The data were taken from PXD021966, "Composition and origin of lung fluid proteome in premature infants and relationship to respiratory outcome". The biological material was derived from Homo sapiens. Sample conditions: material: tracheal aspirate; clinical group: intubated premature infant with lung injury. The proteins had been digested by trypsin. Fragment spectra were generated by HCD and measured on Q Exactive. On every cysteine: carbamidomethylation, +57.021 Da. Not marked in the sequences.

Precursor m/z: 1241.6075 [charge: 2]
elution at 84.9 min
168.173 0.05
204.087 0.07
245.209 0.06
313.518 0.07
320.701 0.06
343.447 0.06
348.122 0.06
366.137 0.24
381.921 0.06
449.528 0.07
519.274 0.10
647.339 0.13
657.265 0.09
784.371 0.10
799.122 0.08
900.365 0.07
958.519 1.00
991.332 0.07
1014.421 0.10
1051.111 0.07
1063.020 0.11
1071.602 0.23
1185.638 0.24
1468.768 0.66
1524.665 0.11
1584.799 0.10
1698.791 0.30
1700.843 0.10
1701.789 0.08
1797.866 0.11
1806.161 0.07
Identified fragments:
  519.274 y5
  647.339 y6 +Q
  958.519 y9 +PTL
  1071.602 y10 +L
  1185.638 y11 +N
  1468.768 y13 +PW
  1698.791 y15 +DD
  1797.866 y16 +V
  1063.020 y19++ +PTE
  784.371 b7
  1014.421 b9 +DD
  1524.665 b13
  657.265 internal-PTEVDD
Rank 1: IDEPTEVDDPWNLPTLQDSGIK
Assignment confidence: probable, 90%
Chemical formula: C109H168N26O40; Calculated monoisotopic mass: 2481.1911 Da; Mass error: +3.8 ppm; Bonds covered: 9 of 21; Measured neutral mass: 2481.200 Da; Termini: one end was not made by the enzyme